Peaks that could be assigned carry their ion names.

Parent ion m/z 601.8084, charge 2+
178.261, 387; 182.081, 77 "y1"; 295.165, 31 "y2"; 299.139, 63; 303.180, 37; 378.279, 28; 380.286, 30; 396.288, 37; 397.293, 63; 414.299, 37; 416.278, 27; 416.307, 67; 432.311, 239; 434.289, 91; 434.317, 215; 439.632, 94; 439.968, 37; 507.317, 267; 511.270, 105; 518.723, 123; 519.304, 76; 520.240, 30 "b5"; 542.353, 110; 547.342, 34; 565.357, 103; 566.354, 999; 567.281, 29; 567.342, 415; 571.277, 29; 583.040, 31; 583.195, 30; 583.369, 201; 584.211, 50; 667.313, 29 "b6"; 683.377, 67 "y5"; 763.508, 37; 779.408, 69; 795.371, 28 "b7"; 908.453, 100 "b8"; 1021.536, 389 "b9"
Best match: FIDGSFQLLY
Reliability: confident
Modified residues: none
Precursor mass error: +0.3 ppm
Intensity explained: 15%
Backbone bonds with an ion: 5 of 9
Protein's organism: Homo sapiens
Observed mass: 1201.602 Da
Order taken from the database: F1-S5

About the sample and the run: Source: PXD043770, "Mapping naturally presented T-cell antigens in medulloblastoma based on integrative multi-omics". The sample was taken from Homo sapiens. Conditions of this sample: material: brain tumor tissue; clinical group: medulloblastoma; extract: HLA class I immunoprecipitation (W6/32). The peptides were measured without protease digestion. Instrument and fragmentation method: Orbitrap Fusion Lumos, CID.